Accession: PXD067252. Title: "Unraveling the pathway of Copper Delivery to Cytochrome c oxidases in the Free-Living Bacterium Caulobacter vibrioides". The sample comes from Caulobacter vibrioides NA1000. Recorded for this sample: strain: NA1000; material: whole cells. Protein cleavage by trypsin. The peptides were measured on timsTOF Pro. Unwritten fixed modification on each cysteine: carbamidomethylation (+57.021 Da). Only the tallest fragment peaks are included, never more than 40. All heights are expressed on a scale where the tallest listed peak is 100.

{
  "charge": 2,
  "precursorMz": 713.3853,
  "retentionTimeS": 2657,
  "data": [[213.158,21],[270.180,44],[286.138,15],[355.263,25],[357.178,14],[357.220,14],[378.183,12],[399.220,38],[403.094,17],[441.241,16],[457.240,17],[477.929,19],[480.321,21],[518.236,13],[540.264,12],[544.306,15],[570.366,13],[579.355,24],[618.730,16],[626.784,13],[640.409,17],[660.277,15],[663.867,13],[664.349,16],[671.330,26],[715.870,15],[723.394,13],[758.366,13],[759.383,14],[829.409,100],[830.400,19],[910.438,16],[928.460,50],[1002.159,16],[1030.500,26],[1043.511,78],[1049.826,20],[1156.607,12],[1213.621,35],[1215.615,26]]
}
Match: VLGLDVASTEFFK
P(correct): 99%
Calculated mass: 1424.7551 Da | Precursor error: +0.6 ppm | From protein: Enolase (eno, B8GW68) | Residues whose order the peaks leave open: V1-L2, T9-E10, F11-K13
Fragment assignments: 213.158: b2; 270.180: b3; 286.138: internal GLD; 399.220: internal LGLD; 441.241: y3; 579.355: b6-H2O; 671.330: y5; 758.366: y6; 829.409: y7; 928.460: y8; 1043.511: y9; 1156.607: y10; 1213.621: y11